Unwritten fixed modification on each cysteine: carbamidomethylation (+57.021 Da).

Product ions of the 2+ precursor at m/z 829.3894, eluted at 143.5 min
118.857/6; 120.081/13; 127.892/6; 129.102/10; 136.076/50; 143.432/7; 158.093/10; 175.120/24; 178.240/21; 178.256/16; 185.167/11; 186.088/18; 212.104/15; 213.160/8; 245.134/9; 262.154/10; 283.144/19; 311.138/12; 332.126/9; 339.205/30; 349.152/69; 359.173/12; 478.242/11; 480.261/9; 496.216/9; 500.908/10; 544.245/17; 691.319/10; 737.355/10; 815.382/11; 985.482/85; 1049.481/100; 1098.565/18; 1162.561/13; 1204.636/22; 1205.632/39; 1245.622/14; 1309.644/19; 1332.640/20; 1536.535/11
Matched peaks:
1049.481  y8
985.482  y8-CH4SO
349.152  b3
136.076  imm(Y)
283.144  int(YF-CO)
1309.644  y10
186.088  b2
1098.565  y9-CH4SO
544.245  y4
212.104  int(PN)
120.081  imm(F)
1162.561  y9
311.138  int(YF)
359.173  int(PNF)
129.102  y1-H2O
158.093  a2
691.319  y5
496.216  b4
332.126  b3-NH3
Best match: NAYFLPNFFSYM[Oxidation]K (confidence 0.99)
Modified residues: oxidation on M12 | Monoisotopic mass: 1656.7647 Da | Explained intensity: 63% | Bonds covered: 6 of 12 | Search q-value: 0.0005 | Protein match: Mitochondrial carrier (mtch-1, H2KYJ5) | Precursor neutral mass: 1656.764 Da

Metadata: Sample organism: Caenorhabditis elegans. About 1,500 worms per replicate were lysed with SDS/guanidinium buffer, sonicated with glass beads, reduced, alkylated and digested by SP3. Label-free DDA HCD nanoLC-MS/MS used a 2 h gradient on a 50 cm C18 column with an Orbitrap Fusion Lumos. Experimental condition: material: whole body; genotype: wild type; treatment: Escherichia coli OP50 (control); time: 12 h post L4 (young adult); medium: peptone-free medium plates. Digestion of the proteins employed trypsin. Instrument used: Orbitrap Fusion Lumos. Fragmentation used: HCD.